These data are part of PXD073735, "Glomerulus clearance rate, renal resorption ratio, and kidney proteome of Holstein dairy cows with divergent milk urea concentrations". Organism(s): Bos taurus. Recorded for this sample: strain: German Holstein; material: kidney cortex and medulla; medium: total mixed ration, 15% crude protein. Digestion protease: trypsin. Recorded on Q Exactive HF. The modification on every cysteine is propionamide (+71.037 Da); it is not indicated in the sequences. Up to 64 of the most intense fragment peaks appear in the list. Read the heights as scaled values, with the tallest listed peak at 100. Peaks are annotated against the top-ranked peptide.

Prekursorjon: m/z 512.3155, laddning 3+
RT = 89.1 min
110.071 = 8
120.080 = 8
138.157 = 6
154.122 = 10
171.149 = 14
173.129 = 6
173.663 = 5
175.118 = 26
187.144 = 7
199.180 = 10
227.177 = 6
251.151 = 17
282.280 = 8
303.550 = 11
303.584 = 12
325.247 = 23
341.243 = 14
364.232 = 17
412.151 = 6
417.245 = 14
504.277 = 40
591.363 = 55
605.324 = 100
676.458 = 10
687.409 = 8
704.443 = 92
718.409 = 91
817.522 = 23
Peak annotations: 175.118 is y1 +R; 417.245 is y3 +LE; 504.277 is y4 +S; 605.324 is y5 +T; 718.409 is y6 +I; 251.151 is b2 +IH; 364.232 is b3 +I; 591.363 is b5 +LN; 704.443 is b6 +L; 817.522 is b7 +L; 110.071 is immonium H
Suggested sequence: IHILNLLITSLER
Chance of being right: 0.99
Modified residues: none
Share of listed intensity explained: 75%
Protein's organism: Bos taurus
Neutral mass: 1533.925 Da
Order taken from the database: I1-H2, L4-N5, L11-E12